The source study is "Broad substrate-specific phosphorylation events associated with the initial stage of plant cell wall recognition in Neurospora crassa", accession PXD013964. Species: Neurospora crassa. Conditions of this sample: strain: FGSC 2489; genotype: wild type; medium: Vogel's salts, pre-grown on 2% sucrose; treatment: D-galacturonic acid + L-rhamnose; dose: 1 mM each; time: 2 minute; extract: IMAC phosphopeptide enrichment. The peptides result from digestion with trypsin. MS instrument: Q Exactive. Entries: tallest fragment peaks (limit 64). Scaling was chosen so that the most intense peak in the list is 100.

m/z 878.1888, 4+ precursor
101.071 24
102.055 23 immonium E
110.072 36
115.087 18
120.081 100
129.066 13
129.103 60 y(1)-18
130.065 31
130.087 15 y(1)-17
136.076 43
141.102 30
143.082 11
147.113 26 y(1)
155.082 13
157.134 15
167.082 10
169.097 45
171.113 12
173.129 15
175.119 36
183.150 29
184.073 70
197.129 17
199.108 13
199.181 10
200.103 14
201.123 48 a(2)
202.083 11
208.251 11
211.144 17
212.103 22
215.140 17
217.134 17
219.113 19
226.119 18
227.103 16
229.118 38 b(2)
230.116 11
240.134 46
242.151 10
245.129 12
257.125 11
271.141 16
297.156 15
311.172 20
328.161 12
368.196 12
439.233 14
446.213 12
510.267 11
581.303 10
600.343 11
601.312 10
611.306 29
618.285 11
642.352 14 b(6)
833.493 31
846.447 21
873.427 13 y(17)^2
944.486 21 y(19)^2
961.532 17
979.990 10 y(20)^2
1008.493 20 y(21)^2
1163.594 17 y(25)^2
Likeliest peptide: DLLSNVGSGGAAAAPAAAGAAAAGGAAEEAKAEEKVEEK (confidence 0.60) or none of these (confidence 0.40)
Observed mass: 3508.726 Da